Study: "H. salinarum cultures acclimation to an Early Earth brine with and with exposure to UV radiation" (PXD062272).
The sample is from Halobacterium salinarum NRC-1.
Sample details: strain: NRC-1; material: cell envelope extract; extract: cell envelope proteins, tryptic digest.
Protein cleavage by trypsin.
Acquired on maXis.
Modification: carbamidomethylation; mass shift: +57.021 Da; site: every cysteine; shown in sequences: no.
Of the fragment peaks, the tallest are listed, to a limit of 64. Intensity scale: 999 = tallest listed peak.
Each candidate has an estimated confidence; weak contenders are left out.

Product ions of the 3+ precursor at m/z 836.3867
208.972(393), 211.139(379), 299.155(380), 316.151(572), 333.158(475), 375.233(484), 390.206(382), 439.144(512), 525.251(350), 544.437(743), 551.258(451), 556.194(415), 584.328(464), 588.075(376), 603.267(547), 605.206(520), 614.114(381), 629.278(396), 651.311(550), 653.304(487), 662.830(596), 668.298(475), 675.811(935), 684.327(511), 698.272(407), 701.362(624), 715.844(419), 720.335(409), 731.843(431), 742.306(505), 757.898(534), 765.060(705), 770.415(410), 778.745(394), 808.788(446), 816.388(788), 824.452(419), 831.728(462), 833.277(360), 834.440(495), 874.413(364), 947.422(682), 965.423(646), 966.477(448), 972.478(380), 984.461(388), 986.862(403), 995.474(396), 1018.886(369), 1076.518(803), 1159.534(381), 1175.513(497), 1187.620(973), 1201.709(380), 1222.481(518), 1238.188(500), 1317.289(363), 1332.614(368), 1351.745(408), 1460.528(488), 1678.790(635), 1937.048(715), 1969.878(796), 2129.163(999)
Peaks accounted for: 701.362 y6, 816.388 y7 +D, 551.258 y10^2+ +GVE, 653.304 y12^2+ +FG, 629.278 b6, 947.422 b10, 684.327 y6-NH3, 995.474 y20-H2O^2+, 668.298 b7-H2O
Putative peptide: EALDAEGFGGVGVFGGVEDPAQETR, strong
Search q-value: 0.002 | From protein: Uncharacterized protein (VNG_0359C, Q9HS84) | Residues: 181-205 | Protein's organism: Halobacterium salinarum | Order taken from the database: E1-E6, G7-G10, V11-V13, F14-G15, G16-E18, P20-R25